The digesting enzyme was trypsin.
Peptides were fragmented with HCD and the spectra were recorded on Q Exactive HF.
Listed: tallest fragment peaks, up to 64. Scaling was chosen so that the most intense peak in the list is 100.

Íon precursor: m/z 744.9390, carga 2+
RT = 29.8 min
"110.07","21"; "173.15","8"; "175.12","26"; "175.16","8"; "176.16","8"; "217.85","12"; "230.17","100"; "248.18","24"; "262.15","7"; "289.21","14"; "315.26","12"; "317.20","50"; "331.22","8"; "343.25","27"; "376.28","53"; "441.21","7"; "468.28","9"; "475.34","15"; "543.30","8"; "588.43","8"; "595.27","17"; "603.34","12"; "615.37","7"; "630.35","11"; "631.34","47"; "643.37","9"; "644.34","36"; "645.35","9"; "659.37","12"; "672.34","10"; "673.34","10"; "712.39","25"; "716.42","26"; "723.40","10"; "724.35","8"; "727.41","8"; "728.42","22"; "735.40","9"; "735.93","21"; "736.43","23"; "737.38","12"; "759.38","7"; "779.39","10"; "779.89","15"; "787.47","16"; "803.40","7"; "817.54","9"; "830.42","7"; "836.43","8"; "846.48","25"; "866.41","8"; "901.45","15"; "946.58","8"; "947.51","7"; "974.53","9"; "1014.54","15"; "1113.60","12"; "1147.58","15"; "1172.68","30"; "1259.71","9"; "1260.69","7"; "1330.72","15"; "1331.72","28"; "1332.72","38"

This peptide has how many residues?
10 residues long.

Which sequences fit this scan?
(tmt)-SPEESAALVK(tmt), probability 0.99

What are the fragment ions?
cleaved tag (230.17); a1 (289.21); b1 (317.20); y1 (376.28); y2 (475.34); b3 (543.30); y3 (588.43); a4 (644.34); b4 (672.34); prec-H2O^2 (735.93); prec-NH3^2 (736.43); b5 (759.38); y6 (817.54); b6 (830.42); b7 (901.45); y7 (946.58); b8 (1014.54); b9 (1113.60); y9 (1172.68)